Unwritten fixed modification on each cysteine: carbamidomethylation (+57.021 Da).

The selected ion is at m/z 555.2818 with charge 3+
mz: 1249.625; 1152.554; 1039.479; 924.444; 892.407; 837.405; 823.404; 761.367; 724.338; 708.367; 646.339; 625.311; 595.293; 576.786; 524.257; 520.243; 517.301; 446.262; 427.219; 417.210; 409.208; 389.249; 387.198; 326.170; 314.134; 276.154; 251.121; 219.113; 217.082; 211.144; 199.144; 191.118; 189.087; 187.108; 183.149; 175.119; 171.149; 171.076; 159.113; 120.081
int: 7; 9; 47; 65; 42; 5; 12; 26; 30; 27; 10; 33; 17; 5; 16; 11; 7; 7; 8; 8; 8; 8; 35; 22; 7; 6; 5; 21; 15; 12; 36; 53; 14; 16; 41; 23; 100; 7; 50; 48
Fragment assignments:
171.149  a2
175.119  y1
183.149  internal PI-CO
189.087  internal TD-CO
199.144  b2
211.144  internal PI
217.082  internal TD
314.134  internal TDP
326.170  internal DPI
387.198  y3
427.219  internal TDPI
520.243  y9++
524.257  y4
576.786  y10++
595.293  y5
625.311  y11++
724.338  y6
823.404  y7
924.444  y8
1039.479  y9
1152.554  y10
1249.625  y11
ID: VVTDPIDTVEAHPDR, probability 99%
Modifications: none
Formula: C71H114N20O26
Calculated mass: 1662.8213 Da
Precursor mass error: +1.4 ppm
Organism: Caulobacter vibrioides
Measured neutral mass: 1662.824 Da
Stretches of unproven order: T3-D4, P13-D14

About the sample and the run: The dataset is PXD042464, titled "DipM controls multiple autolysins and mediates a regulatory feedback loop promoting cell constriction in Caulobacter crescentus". Derived from Caulobacter vibrioides. Recorded for this sample: strain: NA1000 derivative; material: cells; extract: anti-FLAG co-immunoprecipitation after formaldehyde crosslinking. Proteins were subjected to digestion with trypsin. Mass spectrometer: Q Exactive Plus. Fragmentation method: HCD.